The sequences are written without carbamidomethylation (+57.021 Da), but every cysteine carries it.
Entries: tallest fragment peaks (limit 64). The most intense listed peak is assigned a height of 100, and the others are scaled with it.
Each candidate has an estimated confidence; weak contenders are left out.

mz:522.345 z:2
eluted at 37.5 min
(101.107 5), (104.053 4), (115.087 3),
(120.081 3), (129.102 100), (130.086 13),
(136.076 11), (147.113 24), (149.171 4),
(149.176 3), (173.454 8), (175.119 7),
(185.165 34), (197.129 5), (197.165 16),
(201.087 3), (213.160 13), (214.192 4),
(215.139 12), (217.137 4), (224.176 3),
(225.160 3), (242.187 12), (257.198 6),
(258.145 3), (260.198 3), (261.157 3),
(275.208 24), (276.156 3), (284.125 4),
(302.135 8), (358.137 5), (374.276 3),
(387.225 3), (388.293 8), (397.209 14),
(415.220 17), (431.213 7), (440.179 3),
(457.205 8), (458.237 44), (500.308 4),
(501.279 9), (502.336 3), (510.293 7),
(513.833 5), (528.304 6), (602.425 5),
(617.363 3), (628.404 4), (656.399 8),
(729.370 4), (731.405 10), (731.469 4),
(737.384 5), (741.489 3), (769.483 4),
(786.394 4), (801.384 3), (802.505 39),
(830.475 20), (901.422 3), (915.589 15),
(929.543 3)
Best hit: KIAETIIKK - 0.50; alternatively KLAETIIKK - 0.50
Leucine and isoleucine cannot be told apart here.
Observed mass: 1042.675 Da
Assigned peaks for the leading candidate:
(101.107 5) a1+, (104.053 4) none, (115.087 3) none,
(120.081 3) none, (129.102 100) y1-H2O+, (130.086 13) y1-NH3+,
(136.076 11) none, (147.113 24) y1+, (149.171 4) none,
(149.176 3) none, (173.454 8) none, (175.119 7) none,
(185.165 34) none, (197.129 5) none, (197.165 16) none,
(201.087 3) none, (213.160 13) none, (214.192 4) a2+,
(215.139 12) none, (217.137 4) none, (224.176 3) b2-H2O+,
(225.160 3) b2-NH3+, (242.187 12) b2+, (257.198 6) y2-H2O+,
(258.145 3) none, (260.198 3) none, (261.157 3) none,
(275.208 24) y2+, (276.156 3) none, (284.125 4) int AET-H2O,
(302.135 8) int AET, (358.137 5) none, (374.276 3) none,
(387.225 3) none, (388.293 8) y3+, (397.209 14) none,
(415.220 17) int IAET, (431.213 7) none, (440.179 3) none,
(457.205 8) none, (458.237 44) none, (500.308 4) none,
(501.279 9) none, (502.336 3) none, (510.293 7) none,
(513.833 5) precursor-NH3++, (528.304 6) none, (602.425 5) y5+,
(617.363 3) none, (628.404 4) a6+, (656.399 8) b6+,
(729.370 4) none, (731.405 10) none, (731.469 4) y6+,
(737.384 5) none, (741.489 3) a7+, (769.483 4) b7+,
(786.394 4) none, (801.384 3) none, (802.505 39) y7+,
(830.475 20) none, (901.422 3) none, (915.589 15) y8+,
(929.543 3) none

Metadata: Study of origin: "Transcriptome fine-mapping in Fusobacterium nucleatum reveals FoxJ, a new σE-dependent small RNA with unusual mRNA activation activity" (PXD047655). Species of origin: Fusobacterium nucleatum subsp. nucleatum ATCC 23726. Experimental condition: strain: ATCC 23726; material: cells; genome: NZ_CP028109.1. The proteins underwent trypsin digestion. Acquired on Orbitrap Fusion with HCD.